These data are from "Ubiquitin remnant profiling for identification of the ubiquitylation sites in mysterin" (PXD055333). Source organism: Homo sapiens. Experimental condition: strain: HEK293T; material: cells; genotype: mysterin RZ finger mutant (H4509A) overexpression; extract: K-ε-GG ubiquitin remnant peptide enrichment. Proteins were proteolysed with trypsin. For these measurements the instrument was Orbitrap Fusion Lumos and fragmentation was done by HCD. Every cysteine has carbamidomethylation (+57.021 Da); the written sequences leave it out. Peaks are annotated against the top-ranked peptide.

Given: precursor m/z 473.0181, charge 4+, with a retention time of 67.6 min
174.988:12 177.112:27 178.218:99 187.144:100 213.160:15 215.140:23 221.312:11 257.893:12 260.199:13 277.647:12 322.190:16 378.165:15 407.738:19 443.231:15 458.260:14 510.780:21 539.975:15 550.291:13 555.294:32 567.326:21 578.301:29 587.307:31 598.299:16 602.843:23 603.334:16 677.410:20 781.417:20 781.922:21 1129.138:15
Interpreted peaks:
m/z 260.199: y2 +IK
m/z 510.780: y8^2
m/z 567.326: y9^2 +L
m/z 602.843: y10^2 +A
m/z 781.417: y12^2 +DK[+114.0429]
m/z 215.140: b2 +TL
m/z 187.144: a2
m/z 781.922: y12^2 13C
Possible sequences:
#1 TLLDK[+114.0429]ALTQRPDYIK: 0.90
Modified residues: a diglycine remnant of ubiquitin on K5; Calculated mass: 1888.0418 Da; Precursor mass error: +0.8 ppm; Share of listed intensity explained: 35%; Backbone bonds with an ion: 6 of 14; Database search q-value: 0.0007; Protein: Anaphase-promoting complex subunit 7 (ANAPC7, Q9UJX3); Protein's organism: Homo sapiens